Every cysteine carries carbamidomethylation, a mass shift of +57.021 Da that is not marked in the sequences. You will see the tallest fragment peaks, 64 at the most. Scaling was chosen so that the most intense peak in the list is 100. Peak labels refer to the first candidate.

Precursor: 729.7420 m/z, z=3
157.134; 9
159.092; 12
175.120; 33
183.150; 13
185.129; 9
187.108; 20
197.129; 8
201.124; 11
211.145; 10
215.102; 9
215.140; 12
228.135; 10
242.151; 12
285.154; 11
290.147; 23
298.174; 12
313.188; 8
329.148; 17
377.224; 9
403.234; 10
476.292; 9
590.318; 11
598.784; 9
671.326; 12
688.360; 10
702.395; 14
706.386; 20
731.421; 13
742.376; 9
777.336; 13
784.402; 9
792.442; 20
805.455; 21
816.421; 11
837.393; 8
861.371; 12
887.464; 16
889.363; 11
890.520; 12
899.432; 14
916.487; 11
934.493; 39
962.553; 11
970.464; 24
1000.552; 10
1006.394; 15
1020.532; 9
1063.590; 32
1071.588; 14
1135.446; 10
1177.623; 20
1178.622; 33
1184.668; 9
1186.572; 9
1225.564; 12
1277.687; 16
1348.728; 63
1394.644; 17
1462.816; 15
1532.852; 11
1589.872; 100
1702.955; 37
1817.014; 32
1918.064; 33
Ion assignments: 792.442 (y7) | 962.553 (y9 +GI) | 1063.590 (y10 +T) | 1178.622 (y11 +D) | 1277.687 (y12 +V) | 1348.728 (y13 +A) | 731.421 (y14++ +I) | 1532.852 (y15 +A) | 1589.872 (y16 +G) | 1702.955 (y17 +L) | 1817.014 (y18 +N) | 1918.064 (y19 +T) | 313.188 (y3-H2O) | 242.151 (int(LGA))
Best candidate: GVLTNLGAIAVDTGIFTGRSPK (secure)
Formula: C97H163N27O30 | Calculated mass: 2186.2059 Da | Precursor error: -0.8 ppm | Share of listed intensity explained: 39% | Precursor neutral mass: 2186.204 Da | Residues the ladder does not order: G1-L3, G14-I15, F16-K22

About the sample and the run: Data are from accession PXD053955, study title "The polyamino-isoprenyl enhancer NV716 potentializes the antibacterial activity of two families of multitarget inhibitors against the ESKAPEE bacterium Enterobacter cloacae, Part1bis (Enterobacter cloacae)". Material from Enterobacter cloacae was analysed. Sample details: strain: ATCC 23355; material: cell lysate; extract: streptavidin enrichment of click-labelled proteins. The proteins underwent trypsin digestion. The data come from Q Exactive Plus. These are deconvoluted peaks, so an ion of higher charge, the precursor included, can appear at its 1+ m/z.